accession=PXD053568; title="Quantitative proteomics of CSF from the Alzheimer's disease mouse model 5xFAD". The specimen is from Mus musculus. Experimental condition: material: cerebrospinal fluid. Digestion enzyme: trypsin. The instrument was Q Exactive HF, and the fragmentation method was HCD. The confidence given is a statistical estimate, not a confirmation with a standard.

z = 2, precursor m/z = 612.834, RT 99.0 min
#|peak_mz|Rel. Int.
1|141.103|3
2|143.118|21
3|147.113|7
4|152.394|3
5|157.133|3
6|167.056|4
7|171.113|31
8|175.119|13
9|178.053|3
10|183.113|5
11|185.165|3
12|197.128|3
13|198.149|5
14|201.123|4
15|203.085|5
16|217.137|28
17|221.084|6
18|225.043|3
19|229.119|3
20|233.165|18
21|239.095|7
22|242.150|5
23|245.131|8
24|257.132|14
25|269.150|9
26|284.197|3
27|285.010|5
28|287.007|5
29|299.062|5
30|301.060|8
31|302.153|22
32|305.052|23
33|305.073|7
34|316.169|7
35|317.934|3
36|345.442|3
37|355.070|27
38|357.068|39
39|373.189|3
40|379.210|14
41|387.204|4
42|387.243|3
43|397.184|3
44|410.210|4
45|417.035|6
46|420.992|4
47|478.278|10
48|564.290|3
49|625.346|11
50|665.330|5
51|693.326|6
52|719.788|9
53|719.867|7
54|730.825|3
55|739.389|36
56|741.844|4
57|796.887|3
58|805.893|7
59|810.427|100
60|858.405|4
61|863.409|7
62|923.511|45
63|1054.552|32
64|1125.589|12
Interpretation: VAMIANFVGFR - 99%
Mods: none; Formula: C57H89N15O13S; Intensity explained: 56%; Bond coverage: 9 of 10; Peptide ends: one end was not made by the enzyme
Peak identities: 143.118 a2+, 171.113 b2+, 175.119 y1+, 203.085 int(AM), 217.137 int(MI-CO), 245.131 int(MI), 302.153 b3+, 316.169 int(AMI), 379.210 y3+, 387.204 int(AMIA), 478.278 y4+, 625.346 y5+, 739.389 y6+, 810.427 y7+, 923.511 y8+, 1054.552 y9+, 1125.589 y10+